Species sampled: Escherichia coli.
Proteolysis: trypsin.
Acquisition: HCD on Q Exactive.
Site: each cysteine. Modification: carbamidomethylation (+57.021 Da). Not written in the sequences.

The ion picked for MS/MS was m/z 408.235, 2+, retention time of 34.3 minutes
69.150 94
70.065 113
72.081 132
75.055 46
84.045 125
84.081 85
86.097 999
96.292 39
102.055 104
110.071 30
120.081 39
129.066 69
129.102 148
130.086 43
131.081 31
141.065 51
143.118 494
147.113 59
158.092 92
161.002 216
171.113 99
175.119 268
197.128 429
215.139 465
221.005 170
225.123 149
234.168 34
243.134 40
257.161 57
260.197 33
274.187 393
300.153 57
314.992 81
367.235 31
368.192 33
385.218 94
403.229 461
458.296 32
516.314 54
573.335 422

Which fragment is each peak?
72.081 -> V immonium, 84.045 -> E-H2O immonium, 86.097 -> L/I immonium, 102.055 -> a1, 143.118 -> int. LG-CO, 158.092 -> y1-NH3, 171.113 -> int. LG, 175.119 -> y1, 215.139 -> a2, 225.123 -> b2-H2O, 243.134 -> b2, 257.161 -> y2-NH3, 274.187 -> y2, 300.153 -> b3, 385.218 -> y3-H2O, 403.229 -> y3, 516.314 -> y4, 573.335 -> y5

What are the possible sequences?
{"ELGIEVR": 0.99}